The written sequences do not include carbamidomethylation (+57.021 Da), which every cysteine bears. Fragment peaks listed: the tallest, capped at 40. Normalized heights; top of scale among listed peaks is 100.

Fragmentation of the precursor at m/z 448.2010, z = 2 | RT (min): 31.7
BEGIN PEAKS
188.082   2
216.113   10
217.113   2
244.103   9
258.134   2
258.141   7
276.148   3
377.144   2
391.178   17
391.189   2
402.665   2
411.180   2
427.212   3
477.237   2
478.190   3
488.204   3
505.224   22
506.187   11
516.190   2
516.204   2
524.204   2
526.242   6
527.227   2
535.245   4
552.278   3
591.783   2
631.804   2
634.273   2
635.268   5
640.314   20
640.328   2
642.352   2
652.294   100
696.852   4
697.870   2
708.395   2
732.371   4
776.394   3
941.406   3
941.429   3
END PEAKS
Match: GWFNDEK
Certainty: very likely, 90%
Modifications: none; Chemical formula: C41H54N10O13; Theoretical neutral mass: 894.3872 Da; Precursor error: +0.3 ppm; Share of listed intensity explained: 64%; Bond coverage: 3 of 6; Observed mass: 894.387 Da; Stretches of unproven order: G1-W2, D5-K7
Peaks accounted for:
BEGIN PEAKS
188.082   2 (?)
216.113   10 (a2)
217.113   2 (?)
244.103   9 (?)
258.134   2 (?)
258.141   7 (y2-H2O)
276.148   3 (?)
377.144   2 (internal FND)
391.178   17 (b3)
391.189   2 (?)
402.665   2 (?)
411.180   2 (y6-NH3++)
427.212   3 (?)
477.237   2 (?)
478.190   3 (?)
488.204   3 (y4-NH3)
505.224   22 (b4)
506.187   11 (internal FNDE)
516.190   2 (?)
516.204   2 (?)
524.204   2 (?)
526.242   6 (?)
527.227   2 (?)
535.245   4 (?)
552.278   3 (?)
591.783   2 (?)
631.804   2 (?)
634.273   2 (y5-H2O)
635.268   5 (y5-NH3)
640.314   20 (?)
640.328   2 (?)
642.352   2 (?)
652.294   100 (y5)
696.852   4 (?)
697.870   2 (?)
708.395   2 (?)
732.371   4 (?)
776.394   3 (?)
941.406   3 (?)
941.429   3 (?)
END PEAKS

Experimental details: The sample was obtained from Candidatus Lokiarchaeum ossiferum. Sample details: material: formaldehyde-crosslinked cell lysate; treatment: IgG beads (control); extract: immunoprecipitation, on-bead digest. Protease for the digest: trypsin. Source instrument: timsTOF HT.